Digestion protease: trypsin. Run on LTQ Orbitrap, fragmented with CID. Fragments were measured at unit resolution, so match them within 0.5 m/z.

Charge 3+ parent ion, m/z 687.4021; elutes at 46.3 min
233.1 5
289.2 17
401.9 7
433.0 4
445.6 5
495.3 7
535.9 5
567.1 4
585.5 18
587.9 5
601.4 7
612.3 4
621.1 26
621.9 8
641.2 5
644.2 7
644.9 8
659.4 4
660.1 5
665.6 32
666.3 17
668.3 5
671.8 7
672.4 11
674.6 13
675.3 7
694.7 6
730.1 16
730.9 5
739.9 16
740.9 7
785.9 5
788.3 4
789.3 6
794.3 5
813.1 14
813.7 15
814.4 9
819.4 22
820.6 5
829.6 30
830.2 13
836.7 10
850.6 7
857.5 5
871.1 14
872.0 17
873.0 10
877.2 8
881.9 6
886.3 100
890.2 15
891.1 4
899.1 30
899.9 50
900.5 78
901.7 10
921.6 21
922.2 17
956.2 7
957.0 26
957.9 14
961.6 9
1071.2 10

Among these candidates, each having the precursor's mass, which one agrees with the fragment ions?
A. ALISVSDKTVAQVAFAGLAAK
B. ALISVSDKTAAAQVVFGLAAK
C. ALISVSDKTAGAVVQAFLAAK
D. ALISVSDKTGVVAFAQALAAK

Answer: D
Per candidate, the matched b and y ions number 9 for A, 9 for B, 9 for C and 22 for D.

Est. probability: 0.99
Marked peaks: 886.3 (b18^2); 819.4 (y8); 289.2 (y3); 922.2 (b19^2); 830.2 (b17^2); 672.4 (y7); 814.4 (b8); 495.3 (y10^2); 601.4 (y6); 881.9 (y18^2); 668.3 (b7-H2O)